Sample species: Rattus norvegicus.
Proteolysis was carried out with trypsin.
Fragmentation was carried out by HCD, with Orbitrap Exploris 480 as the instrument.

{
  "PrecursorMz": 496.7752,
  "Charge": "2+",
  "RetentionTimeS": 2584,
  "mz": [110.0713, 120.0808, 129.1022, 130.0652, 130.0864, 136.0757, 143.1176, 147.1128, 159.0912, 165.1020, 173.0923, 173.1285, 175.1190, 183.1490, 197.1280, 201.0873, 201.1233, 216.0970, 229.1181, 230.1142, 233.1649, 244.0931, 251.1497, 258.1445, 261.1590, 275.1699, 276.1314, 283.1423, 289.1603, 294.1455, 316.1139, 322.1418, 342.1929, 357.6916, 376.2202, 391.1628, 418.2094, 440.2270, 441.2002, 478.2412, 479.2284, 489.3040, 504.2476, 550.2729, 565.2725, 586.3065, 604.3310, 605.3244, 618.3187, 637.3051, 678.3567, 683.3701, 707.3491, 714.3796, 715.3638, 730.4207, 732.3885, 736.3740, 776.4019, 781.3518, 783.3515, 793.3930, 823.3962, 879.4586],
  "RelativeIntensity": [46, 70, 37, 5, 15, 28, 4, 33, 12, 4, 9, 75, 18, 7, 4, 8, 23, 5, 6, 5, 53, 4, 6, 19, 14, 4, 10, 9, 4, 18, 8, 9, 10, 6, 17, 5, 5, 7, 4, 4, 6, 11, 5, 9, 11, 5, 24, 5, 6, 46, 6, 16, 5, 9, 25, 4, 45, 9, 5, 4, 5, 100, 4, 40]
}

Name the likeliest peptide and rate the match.
IFQDITQK [99%]

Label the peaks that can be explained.
y1 147.11
y2 275.17
y3 376.22
y4 489.30
y5 604.33
y6 732.39
y7 879.46
y7++ 440.23
b2 261.16
b4 504.25
y1-H2O 129.10
y1-NH3 130.09
y2-NH3 258.14
y6-H2O 714.38
y6-NH3 715.36
y6-H2O++ 357.69
a2 233.16
internal-FQD 391.16
imm(F) 120.08

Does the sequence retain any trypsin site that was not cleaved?
It has none.

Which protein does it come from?
Beta-Ala-His dipeptidase (Cndp1, Q66HG3), residues 431 to 438.